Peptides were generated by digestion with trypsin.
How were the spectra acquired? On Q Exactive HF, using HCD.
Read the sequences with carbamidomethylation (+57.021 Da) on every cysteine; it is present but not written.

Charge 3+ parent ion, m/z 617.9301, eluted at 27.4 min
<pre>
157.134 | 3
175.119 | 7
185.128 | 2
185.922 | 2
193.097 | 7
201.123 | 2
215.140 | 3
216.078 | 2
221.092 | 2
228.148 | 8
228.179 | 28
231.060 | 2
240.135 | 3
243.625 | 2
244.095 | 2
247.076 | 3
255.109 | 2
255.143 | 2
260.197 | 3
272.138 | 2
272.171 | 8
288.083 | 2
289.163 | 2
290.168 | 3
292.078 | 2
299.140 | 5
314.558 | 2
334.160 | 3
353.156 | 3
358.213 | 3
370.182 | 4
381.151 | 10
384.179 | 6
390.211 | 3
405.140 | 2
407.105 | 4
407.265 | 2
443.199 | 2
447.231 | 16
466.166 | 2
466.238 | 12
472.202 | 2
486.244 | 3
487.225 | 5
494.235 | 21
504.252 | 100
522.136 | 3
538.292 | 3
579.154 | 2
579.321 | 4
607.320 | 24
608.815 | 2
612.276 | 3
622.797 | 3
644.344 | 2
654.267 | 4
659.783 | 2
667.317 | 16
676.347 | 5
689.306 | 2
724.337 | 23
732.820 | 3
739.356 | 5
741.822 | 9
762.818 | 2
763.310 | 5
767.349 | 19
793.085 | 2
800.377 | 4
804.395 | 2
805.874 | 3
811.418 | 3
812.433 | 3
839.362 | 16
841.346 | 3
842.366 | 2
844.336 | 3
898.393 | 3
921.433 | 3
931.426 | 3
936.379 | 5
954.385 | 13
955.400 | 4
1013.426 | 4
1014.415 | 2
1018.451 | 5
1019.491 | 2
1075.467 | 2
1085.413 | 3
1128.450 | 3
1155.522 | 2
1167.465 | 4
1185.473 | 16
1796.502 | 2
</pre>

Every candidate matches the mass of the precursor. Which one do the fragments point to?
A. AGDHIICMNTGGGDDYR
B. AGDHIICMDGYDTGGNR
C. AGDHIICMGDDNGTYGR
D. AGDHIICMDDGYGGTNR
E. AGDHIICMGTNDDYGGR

Candidate D. Ion matches (b and y): 10 for A, 14 for B, 14 for C, 21 for D and 12 for E.

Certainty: confident
Fragment assignments: y1 175.119, int. GY-CO 193.097, int. GY 221.092, int. DD 231.060, y5-H2O^2 243.625, b3 244.095, int. MD 247.076, y2-NH3 272.138, int. DDG 288.083, y2 289.163, int. CM 292.078, y6^2 334.160, a4 353.156, b4 381.151, b7^2 384.179, y3 390.211, int. CMD 407.105, y4 447.231, a5 466.238, y5-H2O 486.244, y5-NH3 487.225, b5 494.235, y5 504.252, int. CMDD 522.136, a6 579.321, b6 607.320, y6 667.317, y7 724.337, a7 739.356, b7 767.349, y8 839.362, b8 898.393, y9-H2O 936.379, y9 954.385, b9 1013.426, y10 1085.413, b10 1128.450, b11-H2O 1167.465, b11 1185.473